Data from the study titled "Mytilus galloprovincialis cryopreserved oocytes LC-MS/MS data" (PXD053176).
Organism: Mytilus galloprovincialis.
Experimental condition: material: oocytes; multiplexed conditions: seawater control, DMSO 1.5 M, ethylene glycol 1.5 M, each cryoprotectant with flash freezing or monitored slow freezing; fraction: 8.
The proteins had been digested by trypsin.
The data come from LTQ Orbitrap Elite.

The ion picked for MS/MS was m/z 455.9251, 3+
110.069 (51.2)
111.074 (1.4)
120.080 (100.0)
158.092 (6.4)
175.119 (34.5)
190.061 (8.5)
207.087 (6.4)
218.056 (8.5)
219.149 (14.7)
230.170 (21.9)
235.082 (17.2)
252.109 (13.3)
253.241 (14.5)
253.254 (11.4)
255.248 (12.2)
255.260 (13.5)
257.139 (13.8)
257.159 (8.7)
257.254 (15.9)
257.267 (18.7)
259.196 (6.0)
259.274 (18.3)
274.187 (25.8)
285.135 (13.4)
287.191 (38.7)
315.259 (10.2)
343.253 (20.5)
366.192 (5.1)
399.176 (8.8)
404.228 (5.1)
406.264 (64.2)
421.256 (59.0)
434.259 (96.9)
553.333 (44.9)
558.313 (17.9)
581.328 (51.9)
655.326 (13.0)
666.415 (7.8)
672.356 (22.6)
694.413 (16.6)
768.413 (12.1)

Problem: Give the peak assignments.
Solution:
| m/z | ion |
|---|---|
| 175.119 | y1 |
| 274.187 | y2 |
| 421.256 | y3 |
| 558.313 | y4 |
| 672.356 | y5 |
| 287.191 | b1 |
| 434.259 | b2 |
| 581.328 | b3 |
| 694.413 | b4 |
| 158.092 | y1-NH3 |
| 257.159 | y2-NH3 |
| 404.228 | y3-NH3 |
| 655.326 | y5-NH3 |
| 768.413 | y6-NH3 |
| 259.196 | a1 |
| 406.264 | a2 |
| 553.333 | a3 |
| 666.415 | a4 |
| 252.109 | internal-NH |
| 257.139 | internal-HF-CO |
| 285.135 | internal-HF |
| 399.176 | internal-NHF |
| 110.069 | imm H |
| 120.080 | imm F |
| 230.170 | whole tag |

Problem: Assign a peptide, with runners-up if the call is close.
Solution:
- (tmt)-GFFLNHFVR, firm, 99%

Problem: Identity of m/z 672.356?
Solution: m/z 672.356 = y5; the last 5 residues (NHFVR), charge 1+.

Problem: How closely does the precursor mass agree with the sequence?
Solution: m/z (calc) = 455.9258; error = -1.6 ppm.